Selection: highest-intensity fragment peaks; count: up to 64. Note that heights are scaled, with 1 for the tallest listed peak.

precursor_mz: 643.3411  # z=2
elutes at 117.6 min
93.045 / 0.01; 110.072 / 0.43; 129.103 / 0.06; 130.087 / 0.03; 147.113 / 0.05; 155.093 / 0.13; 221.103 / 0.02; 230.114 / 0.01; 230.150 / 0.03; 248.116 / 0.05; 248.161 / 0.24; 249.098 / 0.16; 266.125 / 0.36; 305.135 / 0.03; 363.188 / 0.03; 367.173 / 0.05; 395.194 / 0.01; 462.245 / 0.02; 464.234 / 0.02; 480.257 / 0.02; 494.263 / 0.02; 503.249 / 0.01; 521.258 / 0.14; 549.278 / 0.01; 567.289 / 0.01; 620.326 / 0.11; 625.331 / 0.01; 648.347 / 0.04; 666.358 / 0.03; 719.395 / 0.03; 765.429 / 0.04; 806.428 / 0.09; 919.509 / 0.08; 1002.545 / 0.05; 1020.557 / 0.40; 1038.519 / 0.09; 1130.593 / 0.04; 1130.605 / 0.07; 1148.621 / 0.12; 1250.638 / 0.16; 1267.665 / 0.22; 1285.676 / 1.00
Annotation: 1285.676 p, 110.072 imm H, 1020.557 y10, 266.125 b2, 248.161 y2, 249.098 b2-NH3, 521.258 y5, 1148.621 y11, 620.326 y6, 806.428 y8, 1038.519 b10, 919.509 y9, 1130.605 y11-H2O, 129.103 y1-H2O, 147.113 y1, 1002.545 y10-H2O, 367.173 b3, 248.116 b2-H2O, 765.429 b7, 648.347 b6-H2O, 719.395 y7, 666.358 b6, 363.188 y3, 230.150 y2-H2O, 130.087 y1-NH3, 480.257 b4, 464.234 y4, 549.278 b5-H2O, 567.289 b5, 230.114 internal-QT, 503.249 y5-H2O
Peptide call: HQTLSVVGTDTK
Est. probability: 0.99
Modified residues: none; Intensity explained: 85%; Bond coverage: 11 of 11

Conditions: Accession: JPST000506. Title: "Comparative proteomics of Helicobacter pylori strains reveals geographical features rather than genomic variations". Peptides were generated by digestion with trypsin.